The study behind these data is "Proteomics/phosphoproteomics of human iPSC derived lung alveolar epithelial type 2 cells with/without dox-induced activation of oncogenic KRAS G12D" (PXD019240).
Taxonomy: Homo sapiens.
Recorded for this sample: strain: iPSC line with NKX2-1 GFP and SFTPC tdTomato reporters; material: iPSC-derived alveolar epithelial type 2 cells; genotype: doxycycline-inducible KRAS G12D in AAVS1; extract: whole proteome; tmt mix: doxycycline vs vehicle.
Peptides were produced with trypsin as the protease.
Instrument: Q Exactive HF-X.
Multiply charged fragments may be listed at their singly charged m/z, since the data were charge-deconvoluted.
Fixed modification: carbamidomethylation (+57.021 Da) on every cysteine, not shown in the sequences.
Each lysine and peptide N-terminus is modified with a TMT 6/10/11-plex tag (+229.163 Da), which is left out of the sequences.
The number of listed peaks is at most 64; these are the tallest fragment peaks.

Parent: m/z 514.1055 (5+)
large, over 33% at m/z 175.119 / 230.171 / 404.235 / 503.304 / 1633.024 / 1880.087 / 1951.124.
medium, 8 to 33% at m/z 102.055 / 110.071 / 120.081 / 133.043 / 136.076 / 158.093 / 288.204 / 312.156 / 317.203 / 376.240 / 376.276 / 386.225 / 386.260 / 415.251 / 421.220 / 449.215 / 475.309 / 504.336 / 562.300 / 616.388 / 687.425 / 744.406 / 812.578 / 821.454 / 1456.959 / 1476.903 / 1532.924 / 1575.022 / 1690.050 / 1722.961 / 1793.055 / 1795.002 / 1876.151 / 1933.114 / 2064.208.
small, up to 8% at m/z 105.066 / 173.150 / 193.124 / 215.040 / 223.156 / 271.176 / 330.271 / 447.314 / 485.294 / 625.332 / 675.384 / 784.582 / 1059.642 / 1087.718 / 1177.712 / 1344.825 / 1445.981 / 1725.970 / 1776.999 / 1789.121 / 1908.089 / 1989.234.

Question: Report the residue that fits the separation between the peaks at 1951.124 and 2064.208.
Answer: Here the gap is 113.084, a match for leucine or isoleucine (L/I) with its residue mass of 113.084.

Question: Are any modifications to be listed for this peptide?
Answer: No modifications to list.

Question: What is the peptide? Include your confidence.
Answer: SSVLASCPKKPVSSYLR
Confidence: 99%

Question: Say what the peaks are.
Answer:
230.171,cleaved tag
503.304,b3
1633.024,y10
404.235,b2
1951.124,y13
1880.087,y12
175.119,y1
616.388,b4
475.309,a3
821.454,y7
376.240,a2
812.578,int. PKK
1793.055,y11
288.204,y2
317.203,b1
2064.208,y14
133.043,immonium C(cam)
136.076,immonium Y
386.225,b2-H2O
687.425,b5
1933.114,y13-H2O
158.093,y1-NH3
625.332,y5
485.294,b3-H2O
271.176,y2-NH3

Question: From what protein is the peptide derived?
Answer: Transcription factor A, mitochondrial (TFAM, Q00059), residues 43 to 59.

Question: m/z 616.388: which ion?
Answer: m/z 616.388 represents b4, namely the first 4 residues (SSVL), charge 1+.